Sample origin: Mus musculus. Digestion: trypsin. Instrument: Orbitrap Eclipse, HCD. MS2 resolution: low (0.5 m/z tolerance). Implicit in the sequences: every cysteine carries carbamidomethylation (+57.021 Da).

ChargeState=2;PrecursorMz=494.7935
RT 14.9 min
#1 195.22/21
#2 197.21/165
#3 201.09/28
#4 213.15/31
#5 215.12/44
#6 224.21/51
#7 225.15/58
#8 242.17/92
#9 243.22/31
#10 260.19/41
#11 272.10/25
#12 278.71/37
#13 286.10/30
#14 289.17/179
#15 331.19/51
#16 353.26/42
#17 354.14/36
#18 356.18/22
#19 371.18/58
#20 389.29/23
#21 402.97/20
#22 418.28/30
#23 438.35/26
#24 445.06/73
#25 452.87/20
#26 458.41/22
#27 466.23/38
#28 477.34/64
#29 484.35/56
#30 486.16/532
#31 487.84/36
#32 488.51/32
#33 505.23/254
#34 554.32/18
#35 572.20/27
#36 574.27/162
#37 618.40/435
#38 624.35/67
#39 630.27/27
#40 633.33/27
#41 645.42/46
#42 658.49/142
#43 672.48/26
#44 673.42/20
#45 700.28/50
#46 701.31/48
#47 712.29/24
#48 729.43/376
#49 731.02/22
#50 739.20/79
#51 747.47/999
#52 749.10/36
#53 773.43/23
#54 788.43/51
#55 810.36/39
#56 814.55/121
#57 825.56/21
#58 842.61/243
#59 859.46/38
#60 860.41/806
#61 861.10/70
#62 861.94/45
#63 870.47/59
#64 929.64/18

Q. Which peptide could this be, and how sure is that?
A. KLESLSGVR [good]; else KLELSSGVR [speculative]

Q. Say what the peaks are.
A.
| m/z | ion |
|---|---|
| 331.19 | y3 |
| 418.28 | y4 |
| 618.40 | y6 |
| 747.47 | y7 |
| 860.41 | y8 |
| 242.17 | b2 |
| 371.18 | b3 |
| 458.41 | b4 |
| 658.49 | b6 |
| 814.55 | b8 |
| 842.61 | y8-H2O |
| 224.21 | b2-H2O |
| 225.15 | b2-NH3 |
| 353.26 | b3-H2O |
| 554.32 | b5-NH3 |
| 486.16 | precursor-H2O^2+ |

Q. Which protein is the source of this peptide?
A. Major intrinsically disordered Notch2-binding receptor 1 (Minar1, Q8K3V7), residues 610 to 618.

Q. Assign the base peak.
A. m/z 747.47 is identified as y7, representing the last 7 residues (ESLSGVR), charge 1+.

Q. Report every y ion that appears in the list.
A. y3, y4, y6, y7 and y8.